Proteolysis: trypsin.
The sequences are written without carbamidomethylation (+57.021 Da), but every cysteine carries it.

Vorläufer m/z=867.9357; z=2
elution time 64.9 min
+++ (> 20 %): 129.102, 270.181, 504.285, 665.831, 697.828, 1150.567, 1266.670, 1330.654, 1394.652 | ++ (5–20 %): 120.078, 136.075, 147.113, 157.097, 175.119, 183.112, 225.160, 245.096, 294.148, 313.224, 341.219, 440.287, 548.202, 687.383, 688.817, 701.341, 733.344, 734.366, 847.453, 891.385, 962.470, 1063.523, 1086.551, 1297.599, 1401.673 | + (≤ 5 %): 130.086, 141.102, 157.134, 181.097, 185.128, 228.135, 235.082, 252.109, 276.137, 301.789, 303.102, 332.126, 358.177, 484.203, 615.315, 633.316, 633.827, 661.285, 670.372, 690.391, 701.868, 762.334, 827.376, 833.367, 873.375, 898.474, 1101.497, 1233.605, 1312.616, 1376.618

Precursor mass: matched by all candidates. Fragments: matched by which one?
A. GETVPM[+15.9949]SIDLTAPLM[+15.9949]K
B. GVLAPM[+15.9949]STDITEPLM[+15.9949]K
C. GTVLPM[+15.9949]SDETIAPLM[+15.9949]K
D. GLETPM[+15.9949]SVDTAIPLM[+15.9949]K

Chosen: B (GVLAPM[+15.9949]STDITEPLM[+15.9949]K).

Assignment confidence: secure, 99%
Fragment annotation:
mz,ion
147.113,y1
294.148,y2
504.285,y4
633.316,y5
734.366,y6
847.453,y7
962.470,y8
1063.523,y9
1150.567,y10
1297.599,y11
1394.652,y12
697.828,y12^2+
733.344,y13^2+
157.097,b2
270.181,b3
341.219,b4
130.086,y1-17
276.137,y2-18
440.287,y4-64
615.315,y5-18
670.372,y6-64
1233.605,y11-64
1330.654,y12-64
665.831,y12-64^2+
688.817,y12-18^2+
129.102,a2
313.224,a4
157.134,int(LA-28)
185.128,int(LA)
245.096,int(PM[+15.9949])
332.126,int(PM[+15.9949]S)
358.177,int(PLM[+15.9949])
548.202,int(PM[+15.9949]STD)
661.285,int(PM[+15.9949]STDI)